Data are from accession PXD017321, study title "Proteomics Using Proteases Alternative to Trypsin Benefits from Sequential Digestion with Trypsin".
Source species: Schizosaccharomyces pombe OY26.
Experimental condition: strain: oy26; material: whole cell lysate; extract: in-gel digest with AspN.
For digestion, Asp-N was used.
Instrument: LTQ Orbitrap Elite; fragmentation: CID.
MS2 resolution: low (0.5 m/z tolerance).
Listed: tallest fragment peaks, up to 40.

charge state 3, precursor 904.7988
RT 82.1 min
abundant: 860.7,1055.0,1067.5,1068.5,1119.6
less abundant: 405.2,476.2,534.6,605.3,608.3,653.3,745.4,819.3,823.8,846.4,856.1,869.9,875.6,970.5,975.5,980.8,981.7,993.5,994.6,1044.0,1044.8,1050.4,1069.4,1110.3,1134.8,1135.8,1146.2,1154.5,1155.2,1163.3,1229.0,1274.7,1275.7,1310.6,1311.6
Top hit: [Acetyl]-SQFAEFKLPAIKNEPPKHYGPNSA (very high)
Explained intensity: 71%; Protein: Probable delta-1-pyrroline-5-carboxylate dehydrogenase (SPBC24C6.04, O74766); Position in protein: 2-25; Protein's organism: Schizosaccharomyces pombe; Measured neutral mass: 2711.375 Da; Residues whose order the peaks leave open: S1-Q2, F6-L8, P9-I11, N13-E14, P16-K17, P21-N22, S23-A24
What each peak is: 405.2 [b(3)] | 476.2 [b(4)] | 605.3 [b(5)] | 608.3 [y(6)] | 745.4 [y(7)] | 819.3 [y(22)³⁺] | 823.8 [b(14)²⁺] | 846.4 [b(22)³⁺] | 860.7 [y(16)²⁺] | 970.5 [y(9)] | 975.5 [b(8)-H2O or b(17)-H2O²⁺] | 993.5 [b(8)] | 994.6 [b(8) isotope] | 1044.0 [b(18)-H2O²⁺] | 1055.0 [y(19)²⁺] | 1067.5 [y(10)] | 1068.5 [y(10) isotope] | 1110.3 [y(20)-H2O²⁺] | 1119.6 [y(20)²⁺] | 1134.8 [b(19)²⁺] | 1163.3 [b(20)²⁺] | 1274.7 [b(11)] | 1310.6 [y(12)] | 1311.6 [y(12) isotope]